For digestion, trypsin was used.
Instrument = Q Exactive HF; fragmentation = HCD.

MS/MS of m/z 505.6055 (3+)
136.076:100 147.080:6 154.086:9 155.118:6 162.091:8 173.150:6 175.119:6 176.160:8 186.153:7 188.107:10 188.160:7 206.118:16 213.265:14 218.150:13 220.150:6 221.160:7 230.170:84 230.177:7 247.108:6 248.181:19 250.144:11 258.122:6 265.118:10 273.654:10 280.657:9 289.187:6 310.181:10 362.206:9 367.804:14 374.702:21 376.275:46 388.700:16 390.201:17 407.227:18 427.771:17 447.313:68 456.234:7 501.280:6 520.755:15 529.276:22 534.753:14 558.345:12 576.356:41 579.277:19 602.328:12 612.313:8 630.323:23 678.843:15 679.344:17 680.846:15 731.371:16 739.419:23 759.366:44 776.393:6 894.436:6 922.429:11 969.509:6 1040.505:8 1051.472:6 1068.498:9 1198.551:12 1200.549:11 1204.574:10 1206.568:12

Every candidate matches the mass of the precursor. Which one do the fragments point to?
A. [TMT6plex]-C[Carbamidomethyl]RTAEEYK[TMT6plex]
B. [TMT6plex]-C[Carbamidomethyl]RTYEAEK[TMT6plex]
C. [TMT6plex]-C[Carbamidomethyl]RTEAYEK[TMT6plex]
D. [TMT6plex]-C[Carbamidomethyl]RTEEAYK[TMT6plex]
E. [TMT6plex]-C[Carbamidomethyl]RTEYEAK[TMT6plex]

E, which is [TMT6plex]-C[Carbamidomethyl]RTEYEAK[TMT6plex].

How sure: confident, 99%
Marked peaks:
136.076	imm(Y)
230.170	tag ion
273.654	b2++
362.206	a1
376.275	y1
388.700	b4++
390.201	b1
447.313	y2
529.276	b2-NH3
534.753	b6++
558.345	y3-H2O
576.356	y3
630.323	b3-NH3
739.419	y4
759.366	b4-NH3
776.393	b4
922.429	b5-NH3
969.509	y6
1040.505	a6
1051.472	b6-NH3
1068.498	b6